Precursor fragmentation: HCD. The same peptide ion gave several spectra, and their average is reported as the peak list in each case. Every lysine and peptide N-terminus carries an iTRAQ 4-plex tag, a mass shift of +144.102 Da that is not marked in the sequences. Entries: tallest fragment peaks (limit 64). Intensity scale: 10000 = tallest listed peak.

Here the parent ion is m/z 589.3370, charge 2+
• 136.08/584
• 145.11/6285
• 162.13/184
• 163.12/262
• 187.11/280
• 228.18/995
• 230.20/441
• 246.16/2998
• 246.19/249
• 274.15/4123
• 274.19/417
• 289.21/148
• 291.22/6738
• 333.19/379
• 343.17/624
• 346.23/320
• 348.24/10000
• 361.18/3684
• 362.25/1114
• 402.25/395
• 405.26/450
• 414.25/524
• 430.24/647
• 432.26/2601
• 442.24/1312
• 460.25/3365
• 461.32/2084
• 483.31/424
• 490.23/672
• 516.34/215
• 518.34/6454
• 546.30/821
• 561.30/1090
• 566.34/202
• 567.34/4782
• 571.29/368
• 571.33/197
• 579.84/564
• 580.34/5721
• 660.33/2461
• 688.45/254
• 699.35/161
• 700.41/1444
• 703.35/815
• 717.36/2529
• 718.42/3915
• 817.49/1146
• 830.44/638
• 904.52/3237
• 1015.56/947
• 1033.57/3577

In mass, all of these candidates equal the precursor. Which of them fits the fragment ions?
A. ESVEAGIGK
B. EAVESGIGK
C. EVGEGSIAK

Answer: A, ESVEAGIGK. In terms of matched b and y ions, the counts are 13 for A, 9 for B and 6 for C.

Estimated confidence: 99%
Fragment matches:
- 291.22: y1
- 348.24: y2
- 461.32: y3
- 518.34: y4
- 718.42: y6
- 817.49: y7
- 904.52: y8
- 274.15: b1
- 361.18: b2
- 460.25: b3
- 660.33: b5
- 717.36: b6
- 830.44: b7
- 274.19: y1-NH3
- 700.41: y6-H2O
- 343.17: b2-H2O
- 442.24: b3-H2O
- 571.29: b4-H2O
- 699.35: b6-H2O
- 246.16: a1
- 333.19: a2
- 432.26: a3
- 580.34: precursor-H2O^2+
- 187.11: int(SV)
- 145.11: cleaved tag